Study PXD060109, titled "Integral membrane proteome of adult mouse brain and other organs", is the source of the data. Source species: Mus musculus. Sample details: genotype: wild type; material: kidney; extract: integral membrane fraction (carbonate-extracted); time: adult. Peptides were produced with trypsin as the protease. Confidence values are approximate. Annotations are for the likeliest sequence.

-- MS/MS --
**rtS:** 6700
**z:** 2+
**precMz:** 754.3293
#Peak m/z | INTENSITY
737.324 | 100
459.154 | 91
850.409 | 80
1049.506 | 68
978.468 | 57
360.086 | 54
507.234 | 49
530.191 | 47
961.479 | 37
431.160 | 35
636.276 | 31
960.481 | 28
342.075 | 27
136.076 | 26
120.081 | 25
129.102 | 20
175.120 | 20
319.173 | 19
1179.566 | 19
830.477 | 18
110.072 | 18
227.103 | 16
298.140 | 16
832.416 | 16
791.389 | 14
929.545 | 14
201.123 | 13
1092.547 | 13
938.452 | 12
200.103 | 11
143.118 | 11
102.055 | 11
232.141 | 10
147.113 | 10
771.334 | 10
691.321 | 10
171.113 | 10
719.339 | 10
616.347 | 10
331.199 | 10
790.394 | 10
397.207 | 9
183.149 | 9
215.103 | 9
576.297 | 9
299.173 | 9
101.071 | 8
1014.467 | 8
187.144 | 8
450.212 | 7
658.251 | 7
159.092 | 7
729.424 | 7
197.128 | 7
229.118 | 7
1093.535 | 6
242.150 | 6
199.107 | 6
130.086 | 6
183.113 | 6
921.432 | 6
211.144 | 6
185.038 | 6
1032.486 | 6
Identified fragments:
101.071,immonium Q
102.055,immonium E
143.118,int. VA-CO
171.113,int. VA
175.120,y1
200.103,int. AQ
201.123,int. EV-CO
229.118,int. EV
232.141,y2
242.150,int. QL
299.173,int. VAQ
319.173,y3
342.075,b3-H2O
360.086,b3
431.160,a4
450.212,y4
459.154,b4
507.234,y5
530.191,b5
636.276,y6
658.251,b6
737.324,y7
771.334,b7
850.409,y8
978.468,y9
1032.486,y10-NH3
1049.506,y10
Sequences that fit:
  C(pyrocam)SEVAQLTEGMSGR (prob. 0.70)